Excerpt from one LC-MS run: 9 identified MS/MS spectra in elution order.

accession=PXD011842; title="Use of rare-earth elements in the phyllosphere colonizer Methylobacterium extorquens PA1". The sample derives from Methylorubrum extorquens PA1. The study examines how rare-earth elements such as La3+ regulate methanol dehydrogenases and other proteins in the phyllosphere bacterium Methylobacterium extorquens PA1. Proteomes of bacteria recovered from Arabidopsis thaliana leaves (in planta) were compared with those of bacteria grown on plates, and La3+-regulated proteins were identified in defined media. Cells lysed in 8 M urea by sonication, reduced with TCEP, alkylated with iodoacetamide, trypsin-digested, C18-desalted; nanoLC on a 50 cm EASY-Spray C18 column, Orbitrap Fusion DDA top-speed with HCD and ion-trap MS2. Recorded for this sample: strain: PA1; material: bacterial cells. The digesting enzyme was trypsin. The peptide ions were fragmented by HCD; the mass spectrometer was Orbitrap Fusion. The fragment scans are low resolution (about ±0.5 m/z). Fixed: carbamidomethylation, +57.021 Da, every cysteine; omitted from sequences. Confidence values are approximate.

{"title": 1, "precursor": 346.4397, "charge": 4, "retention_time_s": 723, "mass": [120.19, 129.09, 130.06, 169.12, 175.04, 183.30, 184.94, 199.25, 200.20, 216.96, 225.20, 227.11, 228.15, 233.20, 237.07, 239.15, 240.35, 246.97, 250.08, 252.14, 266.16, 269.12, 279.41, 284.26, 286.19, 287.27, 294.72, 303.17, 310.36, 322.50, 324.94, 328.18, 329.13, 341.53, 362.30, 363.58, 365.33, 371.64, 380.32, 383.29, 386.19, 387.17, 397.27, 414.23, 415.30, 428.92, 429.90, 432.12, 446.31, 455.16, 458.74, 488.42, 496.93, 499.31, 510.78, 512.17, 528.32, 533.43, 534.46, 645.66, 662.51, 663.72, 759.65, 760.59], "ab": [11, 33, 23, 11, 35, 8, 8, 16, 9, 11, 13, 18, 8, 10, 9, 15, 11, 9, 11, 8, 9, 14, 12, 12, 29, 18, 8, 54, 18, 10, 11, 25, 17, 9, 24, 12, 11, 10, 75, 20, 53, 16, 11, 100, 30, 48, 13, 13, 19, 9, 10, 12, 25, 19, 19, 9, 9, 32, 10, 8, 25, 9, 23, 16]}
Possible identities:
#1 REQLPPETEKR [near certain, 99%]
Peaks accounted for:
414.23: b3
380.32: y6²⁺
303.17: y2
386.19: a3
428.92: y7²⁺
175.04: y1
129.09: a1
533.43: y4
415.30: b3 iso1
662.51: y5
432.12: y3
534.46: y4 iso1

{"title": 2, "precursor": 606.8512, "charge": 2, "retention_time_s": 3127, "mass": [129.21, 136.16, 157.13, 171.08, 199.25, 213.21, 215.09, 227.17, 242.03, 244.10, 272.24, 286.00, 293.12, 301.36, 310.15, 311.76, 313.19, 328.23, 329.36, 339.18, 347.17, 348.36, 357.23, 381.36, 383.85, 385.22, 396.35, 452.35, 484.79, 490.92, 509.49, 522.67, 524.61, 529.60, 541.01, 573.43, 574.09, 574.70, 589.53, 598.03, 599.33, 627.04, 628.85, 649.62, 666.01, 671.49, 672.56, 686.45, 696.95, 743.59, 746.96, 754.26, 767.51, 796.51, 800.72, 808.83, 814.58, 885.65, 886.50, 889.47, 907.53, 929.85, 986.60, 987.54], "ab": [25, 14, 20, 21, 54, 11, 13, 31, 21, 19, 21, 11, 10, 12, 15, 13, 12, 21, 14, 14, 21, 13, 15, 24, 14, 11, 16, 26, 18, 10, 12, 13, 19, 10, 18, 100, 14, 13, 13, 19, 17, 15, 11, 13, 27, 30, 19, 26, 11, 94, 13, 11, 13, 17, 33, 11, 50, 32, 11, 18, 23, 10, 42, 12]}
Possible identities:
#1 LLTAAGLPETAR [near certain, 99%]
Peaks accounted for:
573.43: y5
743.59: y7
199.25: a2
814.58: y8
986.60: y10
885.65: y9
227.17: b2
686.45: y6
452.35: b5-H2O
381.36: b4-H2O
347.17: y3
328.23: b3
157.13: y1-H2O
598.03: precursor-H2O²⁺
796.51: y8-H2O
310.15: b3-H2O
987.54: y10 iso1
886.50: y9 iso1

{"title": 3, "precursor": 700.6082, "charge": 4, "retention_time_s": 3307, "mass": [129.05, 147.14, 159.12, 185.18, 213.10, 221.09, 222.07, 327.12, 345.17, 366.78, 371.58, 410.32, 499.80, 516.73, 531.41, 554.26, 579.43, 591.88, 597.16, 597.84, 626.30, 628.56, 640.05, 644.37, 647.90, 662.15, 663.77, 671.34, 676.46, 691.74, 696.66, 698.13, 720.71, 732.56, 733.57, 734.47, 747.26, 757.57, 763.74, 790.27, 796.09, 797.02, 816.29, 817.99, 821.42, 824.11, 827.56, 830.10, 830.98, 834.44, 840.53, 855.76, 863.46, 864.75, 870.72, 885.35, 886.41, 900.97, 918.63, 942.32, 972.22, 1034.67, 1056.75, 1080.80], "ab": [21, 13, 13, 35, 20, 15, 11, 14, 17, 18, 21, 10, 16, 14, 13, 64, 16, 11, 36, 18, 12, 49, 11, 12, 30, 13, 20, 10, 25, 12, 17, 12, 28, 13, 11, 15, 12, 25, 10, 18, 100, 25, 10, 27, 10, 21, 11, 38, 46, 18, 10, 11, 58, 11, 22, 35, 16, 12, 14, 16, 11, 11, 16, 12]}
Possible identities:
#1 VLSDPKGDAERASAQQDLWHYTIAK [near certain, 99%]
Peaks accounted for:
796.09: y21³⁺
863.46: y23³⁺
185.18: a2
885.35: b17²⁺ or b24³⁺
129.05: y1-H2O
213.10: b2
663.77: b13²⁺ or y17³⁺
366.78: y6²⁺
918.63: y7
732.56: y6
159.12: imm W
147.14: y1
1080.80: y19²⁺
900.97: y24³⁺
827.56: b16²⁺
1034.67: b19²⁺
816.29: y14²⁺
763.74: b15²⁺ or y20³⁺

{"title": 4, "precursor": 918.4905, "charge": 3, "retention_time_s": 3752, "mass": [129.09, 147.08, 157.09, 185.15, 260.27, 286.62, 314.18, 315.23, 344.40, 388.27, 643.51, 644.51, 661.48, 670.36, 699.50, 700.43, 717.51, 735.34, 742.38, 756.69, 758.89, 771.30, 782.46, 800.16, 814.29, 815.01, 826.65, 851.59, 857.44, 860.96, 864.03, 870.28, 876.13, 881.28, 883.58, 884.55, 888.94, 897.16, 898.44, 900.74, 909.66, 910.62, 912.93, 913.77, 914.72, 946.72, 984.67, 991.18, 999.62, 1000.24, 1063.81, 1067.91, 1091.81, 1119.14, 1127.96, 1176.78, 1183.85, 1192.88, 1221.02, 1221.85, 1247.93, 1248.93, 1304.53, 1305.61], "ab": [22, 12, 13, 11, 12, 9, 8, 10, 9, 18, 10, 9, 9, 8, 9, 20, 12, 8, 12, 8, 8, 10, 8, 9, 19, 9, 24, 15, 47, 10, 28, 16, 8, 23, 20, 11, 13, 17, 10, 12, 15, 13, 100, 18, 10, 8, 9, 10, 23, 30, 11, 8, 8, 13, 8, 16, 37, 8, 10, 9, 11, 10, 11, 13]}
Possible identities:
#1 LAEGEQKPLTFAYETETKITDKIK [near certain, 99%]
Peaks accounted for:
857.44: y22³⁺
1183.85: b21²⁺
999.62: y17²⁺
129.09: y1-H2O
700.43: y6-NH3
814.29: y21³⁺
388.27: y3
1176.78: y10
1305.61: y11
157.09: a2
260.27: y2
147.08: y1
717.51: y6
1304.53: b23²⁺
185.15: b2
1247.93: b22²⁺
1063.81: y18²⁺
643.51: b12²⁺
1221.02: y21²⁺
699.50: y6-H2O
1127.96: y19²⁺
314.18: b3
946.72: y8
735.34: y12²⁺

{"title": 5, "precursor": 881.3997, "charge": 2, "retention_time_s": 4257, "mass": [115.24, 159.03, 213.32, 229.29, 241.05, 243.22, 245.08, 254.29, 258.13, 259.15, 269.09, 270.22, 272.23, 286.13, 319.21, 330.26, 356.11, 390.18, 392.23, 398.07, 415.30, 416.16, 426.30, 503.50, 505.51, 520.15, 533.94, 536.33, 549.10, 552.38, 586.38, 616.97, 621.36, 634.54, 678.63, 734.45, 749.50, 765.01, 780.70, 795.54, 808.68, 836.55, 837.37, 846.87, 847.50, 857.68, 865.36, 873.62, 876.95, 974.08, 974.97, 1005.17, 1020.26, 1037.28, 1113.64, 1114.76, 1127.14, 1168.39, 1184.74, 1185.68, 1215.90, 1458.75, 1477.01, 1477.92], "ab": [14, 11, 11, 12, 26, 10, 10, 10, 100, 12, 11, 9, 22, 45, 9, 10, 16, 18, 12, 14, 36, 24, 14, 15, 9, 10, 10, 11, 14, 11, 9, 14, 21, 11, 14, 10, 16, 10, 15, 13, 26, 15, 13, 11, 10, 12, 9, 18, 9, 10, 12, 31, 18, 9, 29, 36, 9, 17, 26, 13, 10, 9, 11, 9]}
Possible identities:
#1 WVEYAGGYSDMLSQR [near certain, 99%]
Peaks accounted for:
258.13: a2
286.13: b2
415.30: b3
1113.64: y10
1184.74: y11
621.36: a5
390.18: y3
749.50: y6
836.55: y7
503.50: y4
1185.68: y11 iso1
1477.01: y13
634.54: y5
1458.75: y13-H2O
1477.92: y13 iso1

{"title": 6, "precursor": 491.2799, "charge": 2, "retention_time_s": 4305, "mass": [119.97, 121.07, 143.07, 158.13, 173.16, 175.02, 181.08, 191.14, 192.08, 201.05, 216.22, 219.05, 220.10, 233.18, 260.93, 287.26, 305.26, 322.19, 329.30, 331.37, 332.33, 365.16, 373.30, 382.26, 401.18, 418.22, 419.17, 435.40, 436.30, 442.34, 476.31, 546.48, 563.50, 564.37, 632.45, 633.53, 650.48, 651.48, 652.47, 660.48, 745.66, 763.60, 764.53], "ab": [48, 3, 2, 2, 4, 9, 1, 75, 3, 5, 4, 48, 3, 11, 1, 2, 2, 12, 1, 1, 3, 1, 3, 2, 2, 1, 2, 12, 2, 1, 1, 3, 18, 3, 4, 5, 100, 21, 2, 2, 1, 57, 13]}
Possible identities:
#1 AFISQLFR [near certain, 99%]
Peaks accounted for:
650.48: y5
191.14: a2
763.60: y6
219.05: b2
651.48: y5 iso1
563.50: y4
764.53: y6 iso1
435.40: y3
322.19: y2
633.53: y5-NH3
373.30: y6-H2O²⁺
332.33: b3
546.48: y4-NH3
564.37: y4 iso1
382.26: y6²⁺
305.26: y2-NH3
436.30: y3 iso1
660.48: b6

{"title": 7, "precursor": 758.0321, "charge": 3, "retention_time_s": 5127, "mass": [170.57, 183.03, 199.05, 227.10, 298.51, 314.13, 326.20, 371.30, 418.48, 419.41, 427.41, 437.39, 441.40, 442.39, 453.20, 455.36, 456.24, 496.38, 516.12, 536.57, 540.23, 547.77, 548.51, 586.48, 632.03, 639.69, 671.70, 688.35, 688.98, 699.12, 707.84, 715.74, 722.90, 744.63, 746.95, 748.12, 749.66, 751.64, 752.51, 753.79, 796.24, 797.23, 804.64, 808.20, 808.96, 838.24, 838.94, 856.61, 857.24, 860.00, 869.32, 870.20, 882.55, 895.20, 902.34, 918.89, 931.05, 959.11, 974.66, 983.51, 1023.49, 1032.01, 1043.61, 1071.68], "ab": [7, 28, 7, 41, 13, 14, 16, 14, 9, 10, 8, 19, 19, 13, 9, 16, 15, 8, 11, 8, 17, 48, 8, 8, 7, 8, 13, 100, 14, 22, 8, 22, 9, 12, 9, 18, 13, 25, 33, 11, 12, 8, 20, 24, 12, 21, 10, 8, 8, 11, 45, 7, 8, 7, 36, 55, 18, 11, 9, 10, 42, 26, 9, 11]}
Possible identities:
#1 (pyro)-QVPEVELLTWAGHCEVHER [very likely, 90%]
Peaks accounted for:
688.35: y17³⁺
918.89: y15²⁺
547.77: y9²⁺
869.32: y14²⁺
1023.49: y8
752.51: precursor-H2O³⁺
804.64: y13²⁺
437.39: b4
441.40: y3
748.12: y12²⁺
540.23: y4
632.03: y10-H2O²⁺

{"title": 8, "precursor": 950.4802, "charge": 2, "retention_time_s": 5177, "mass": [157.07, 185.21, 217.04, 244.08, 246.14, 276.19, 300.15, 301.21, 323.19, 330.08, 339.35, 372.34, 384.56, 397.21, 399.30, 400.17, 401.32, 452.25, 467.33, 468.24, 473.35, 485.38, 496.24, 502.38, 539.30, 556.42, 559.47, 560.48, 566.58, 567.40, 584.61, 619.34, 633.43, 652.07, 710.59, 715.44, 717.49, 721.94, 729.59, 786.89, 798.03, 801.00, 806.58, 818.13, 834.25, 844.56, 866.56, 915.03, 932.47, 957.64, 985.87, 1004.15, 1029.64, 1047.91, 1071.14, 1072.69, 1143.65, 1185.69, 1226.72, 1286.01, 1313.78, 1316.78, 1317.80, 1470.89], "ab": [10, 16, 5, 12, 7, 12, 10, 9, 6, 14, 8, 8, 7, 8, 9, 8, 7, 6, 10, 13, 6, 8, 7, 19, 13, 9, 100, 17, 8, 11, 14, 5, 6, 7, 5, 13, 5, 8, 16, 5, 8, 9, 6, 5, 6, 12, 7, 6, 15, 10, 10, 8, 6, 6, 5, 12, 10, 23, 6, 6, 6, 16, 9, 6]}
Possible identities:
#1 ALDQGVMLDLDGIGPETR [near certain, 99%]
Peaks accounted for:
559.47: y5
1185.69: y11
502.38: y4
560.48: y5 iso1
1316.78: y12
729.59: y7
185.21: b2
584.61: y11-H2O²⁺ or b6
468.24: b5-NH3
715.44: b7
844.56: y8
1072.69: y10
276.19: y2
567.40: b6-NH3
957.64: y9
467.33: b5-H2O
300.15: b3
1143.65: a11
556.42: a6
801.00: y15²⁺
1317.80: y12 iso1
1313.78: a13
915.03: y17²⁺

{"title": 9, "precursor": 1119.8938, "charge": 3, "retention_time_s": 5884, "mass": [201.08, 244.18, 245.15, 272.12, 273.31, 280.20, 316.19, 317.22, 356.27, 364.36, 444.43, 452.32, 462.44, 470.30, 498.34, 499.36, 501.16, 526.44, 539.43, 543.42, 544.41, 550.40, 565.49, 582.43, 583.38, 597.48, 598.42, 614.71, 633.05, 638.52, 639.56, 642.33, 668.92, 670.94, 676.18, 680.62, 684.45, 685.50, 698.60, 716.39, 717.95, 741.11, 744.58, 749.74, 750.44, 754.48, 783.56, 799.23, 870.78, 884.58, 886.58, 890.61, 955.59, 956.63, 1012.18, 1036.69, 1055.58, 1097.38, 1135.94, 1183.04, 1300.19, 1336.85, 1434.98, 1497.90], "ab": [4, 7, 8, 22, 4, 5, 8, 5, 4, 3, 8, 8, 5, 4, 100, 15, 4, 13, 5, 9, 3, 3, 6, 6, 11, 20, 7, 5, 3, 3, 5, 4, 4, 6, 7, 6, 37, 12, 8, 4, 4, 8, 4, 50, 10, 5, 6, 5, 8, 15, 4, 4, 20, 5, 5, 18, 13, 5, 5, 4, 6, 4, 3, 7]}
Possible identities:
#1 ATPSLLDPIQVEAYGSSMPM(ox)AQVATVSVPEPR [very likely, 95%]
Peaks accounted for:
498.34: y4
749.74: y14²⁺
684.45: y6
272.12: y2
597.48: y5
955.59: y9
1036.69: b10
884.58: y8
499.36: y4 iso1
685.50: y6 iso1
583.38: b6
698.60: b7
452.32: b5-H2O
598.42: y5 iso1
1497.90: y14
565.49: b6-H2O
783.56: y7
1012.18: y19²⁺
956.63: y9 iso1
890.61: b9-H2O
470.30: b5